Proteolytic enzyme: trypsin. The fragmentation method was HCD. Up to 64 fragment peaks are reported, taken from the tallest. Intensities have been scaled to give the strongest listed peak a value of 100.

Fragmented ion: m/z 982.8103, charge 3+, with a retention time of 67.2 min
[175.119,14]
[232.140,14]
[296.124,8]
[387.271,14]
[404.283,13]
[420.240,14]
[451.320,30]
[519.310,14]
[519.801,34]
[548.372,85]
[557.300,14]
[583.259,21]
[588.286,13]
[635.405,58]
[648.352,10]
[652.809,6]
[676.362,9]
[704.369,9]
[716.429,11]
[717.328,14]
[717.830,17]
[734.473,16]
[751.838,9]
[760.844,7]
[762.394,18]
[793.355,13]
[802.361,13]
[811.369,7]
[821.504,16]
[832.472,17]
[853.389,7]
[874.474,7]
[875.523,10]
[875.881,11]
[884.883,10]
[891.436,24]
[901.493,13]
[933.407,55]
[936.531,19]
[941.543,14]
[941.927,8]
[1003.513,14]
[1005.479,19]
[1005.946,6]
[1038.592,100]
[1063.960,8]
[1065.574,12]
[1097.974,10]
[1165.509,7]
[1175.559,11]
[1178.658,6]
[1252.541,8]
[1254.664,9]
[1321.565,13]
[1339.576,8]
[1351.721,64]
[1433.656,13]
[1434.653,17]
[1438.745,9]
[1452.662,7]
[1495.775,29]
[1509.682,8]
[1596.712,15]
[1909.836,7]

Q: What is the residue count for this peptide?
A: 21 residues.

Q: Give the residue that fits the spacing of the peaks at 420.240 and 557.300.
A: A residue mass of 137.059, that of histidine (H), matches the observed gap of 137.060.

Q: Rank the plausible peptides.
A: (+304.21)-DHFGLEGDEESTM(+15.99)LEDSVSPK(+304.21)
Est. probability: 0.99

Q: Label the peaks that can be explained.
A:
548.37,y2
635.41,y3
451.32,y1
1495.78,y11-H2O
936.53,y6
717.83,b10++ isotope
1434.65,b10 isotope
734.47,y4
821.50,y5
420.24,b1
1003.51,b6
717.33,b10++
557.30,b2
1433.66,b10
802.36,b12-H2O++
588.29,b8++
1065.57,y7
875.88,b13-H2O++
1175.56,b8
884.88,b13++
1097.97,b17-H2O++
751.84,b11-H2O++
704.37,b3
874.47,b5
760.84,b11++
811.37,b12++
1005.95,b15++
652.81,b9++
1178.66,y8

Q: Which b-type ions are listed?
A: b1, b2, b3, b5, b6, b8, b9, b10, b11, b12, b13 and b15.

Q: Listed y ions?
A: y1, y2, y3, y4, y5, y6, y7 and y8.

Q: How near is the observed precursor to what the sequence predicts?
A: The m/z calculates to 982.8105, so the error is -0.2 ppm.

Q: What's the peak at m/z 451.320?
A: m/z 451.320: y1, the last residue (K), charge 1+.